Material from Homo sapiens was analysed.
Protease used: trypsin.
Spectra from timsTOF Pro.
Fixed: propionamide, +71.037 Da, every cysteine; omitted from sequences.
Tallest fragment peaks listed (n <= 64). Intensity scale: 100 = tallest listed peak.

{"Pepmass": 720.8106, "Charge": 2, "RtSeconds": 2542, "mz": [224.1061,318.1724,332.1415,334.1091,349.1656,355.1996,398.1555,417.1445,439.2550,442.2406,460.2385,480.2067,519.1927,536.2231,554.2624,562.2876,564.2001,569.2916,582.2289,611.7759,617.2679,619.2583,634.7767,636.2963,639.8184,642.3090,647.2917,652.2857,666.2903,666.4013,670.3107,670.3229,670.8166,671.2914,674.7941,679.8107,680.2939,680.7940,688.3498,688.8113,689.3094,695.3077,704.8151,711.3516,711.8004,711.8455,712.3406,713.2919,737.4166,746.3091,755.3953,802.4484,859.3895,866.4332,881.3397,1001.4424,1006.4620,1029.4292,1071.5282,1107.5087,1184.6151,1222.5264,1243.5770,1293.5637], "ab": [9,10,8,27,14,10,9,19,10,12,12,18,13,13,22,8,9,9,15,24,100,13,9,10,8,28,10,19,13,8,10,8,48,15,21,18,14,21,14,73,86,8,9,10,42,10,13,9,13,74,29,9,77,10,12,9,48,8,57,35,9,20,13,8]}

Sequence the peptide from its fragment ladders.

Taking the precursor at m/z 720.8106 with its charge of 2+, we get a neutral mass of 1439.607 Da.

Reading the y ions from the C-terminus, with water plus a proton (19.018) as the start:
y2 349.1656: +330.1478 = possibly C(+71.04) + R
y3 480.2067: +131.0411 = M
y4 617.2679: +137.0612 = H
y5 746.3091: +129.0412 = E
y6 859.3895: +113.0804 = L/I
y7 1006.4620: +147.0725 = F
y8 1107.5087: +101.0467 = T
y9 1222.5264: +115.0177 = D
y10 1293.5637: +71.0373 = A
The gap from the last y ion to the whole peptide (MH+) is 147.05, which corresponds to M(+15.99)

Here is the b series, read from the N-terminus and starting from a proton (1.007):
b 334.1091: +333.1018 = possibly M(+15.99) + W
b 582.2289: +248.1198 = possibly F + T
b 695.3077: +113.0788 = L/I

From these steps alone: M[Oxidation]ADTFLEHM[330.1478 Da]. Leu and Ile weigh the same, so both are written L.

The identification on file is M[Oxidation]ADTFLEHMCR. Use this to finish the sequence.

The gap of 330.1478 is C[Propionamide]R, calculated 330.147.
The peptide's calculated mass is 1439.600 Da.

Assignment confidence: firm
Explained peaks:
mz,ion
349.1656,y2
480.2067,y3
617.2679,y4
746.3091,y5
859.3895,y6
1006.4620,y7
1107.5087,y8
554.2624,y8++
1222.5264,y9
611.7759,y9++
1293.5637,y10
647.2917,y10++
334.1091,b3
582.2289,b5
695.3077,b6
332.1415,y2-NH3
417.1445,b4-H2O
688.8113,prec-CH4SO++
711.8004,prec-H2O++
689.3094,prec-CH4SO++ 13C